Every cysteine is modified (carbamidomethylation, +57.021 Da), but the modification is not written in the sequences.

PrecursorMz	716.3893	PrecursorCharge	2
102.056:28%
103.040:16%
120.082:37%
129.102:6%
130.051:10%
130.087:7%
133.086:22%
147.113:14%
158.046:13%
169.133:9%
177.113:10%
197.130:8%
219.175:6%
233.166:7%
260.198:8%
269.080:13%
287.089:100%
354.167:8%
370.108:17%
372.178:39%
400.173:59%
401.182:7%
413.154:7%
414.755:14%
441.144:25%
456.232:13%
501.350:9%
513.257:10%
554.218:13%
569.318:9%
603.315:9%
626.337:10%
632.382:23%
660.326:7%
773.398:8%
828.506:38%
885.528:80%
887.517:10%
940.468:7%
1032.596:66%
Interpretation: [+27.9949]-EEIFGPVMQILK
Reliability: very likely
Modifications: formylation on the N-terminus; Monoisotopic mass: 1430.7479 Da; Mass error: +11.2 ppm; Bonds covered: 8 of 11; Precursor neutral mass: 1430.764 Da
Fragment matches: 102.056 -> imm(E), 120.082 -> imm(F), 129.102 -> y1-H2O, 130.051 -> a1, 130.087 -> y1-NH3, 147.113 -> y1, 158.046 -> b1, 169.133 -> int. PV-CO, 197.130 -> int. PV, 260.198 -> y2, 269.080 -> b2-H2O, 287.089 -> b2, 372.178 -> a3, 400.173 -> b3, 414.755 -> y7++, 456.232 -> int. PVMQ, 569.318 -> int. PVMQI, 632.382 -> y5, 828.506 -> y7, 885.528 -> y8, 1032.596 -> y9

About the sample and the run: The analysed material came from Homo sapiens. Experimental condition: material: kidney biopsy, formalin-fixed paraffin-embedded; clinical group: focal segmental glomerulosclerosis (children). Cleaved with trypsin. Setup: Q Exactive HF, HCD.